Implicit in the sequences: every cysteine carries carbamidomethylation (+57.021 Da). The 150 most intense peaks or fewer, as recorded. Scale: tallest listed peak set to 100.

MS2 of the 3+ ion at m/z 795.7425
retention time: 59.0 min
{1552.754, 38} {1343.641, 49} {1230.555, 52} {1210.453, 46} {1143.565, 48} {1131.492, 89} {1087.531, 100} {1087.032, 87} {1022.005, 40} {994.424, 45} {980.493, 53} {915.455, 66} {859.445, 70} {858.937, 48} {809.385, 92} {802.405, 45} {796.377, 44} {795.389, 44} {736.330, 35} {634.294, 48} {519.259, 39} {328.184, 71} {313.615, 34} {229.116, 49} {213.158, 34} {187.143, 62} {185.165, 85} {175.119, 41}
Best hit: VLDVELVHHLVHDSVVCCVR [very high, 99%]
Modifications: only the fixed ones
Formula: C103H169N31O30S2
Theoretical neutral mass: 2384.2093 Da
Precursor error: -1.5 ppm
Matched intensity: 58%
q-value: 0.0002
Order taken from the database: V4-E5, L6-V7, D13-V19
Ions assigned:
* 175.119 = y1
* 994.424 = y8
* 1131.492 = y9
* 1230.555 = y10
* 1343.641 = y11
* 809.385 = y13 2+
* 915.455 = y15 2+
* 1087.032 = y18 2+
* 1143.565 = y19 2+
* 213.158 = b2
* 328.184 = b3
* 185.165 = a2
* 229.116 = int LD
* 1087.531 = y18 2+ isotope

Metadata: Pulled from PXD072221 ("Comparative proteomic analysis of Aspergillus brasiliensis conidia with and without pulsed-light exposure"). The sample was taken from Aspergillus brasiliensis CBS 101740. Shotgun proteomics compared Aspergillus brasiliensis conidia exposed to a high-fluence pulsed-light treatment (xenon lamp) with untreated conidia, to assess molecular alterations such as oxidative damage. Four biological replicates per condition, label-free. Experimental condition: strain: CBS 101740; material: conidia; treatment: untreated control; dose: 0 J/cm2. The sample was digested using trypsin. The spectra were recorded on Q Exactive HF.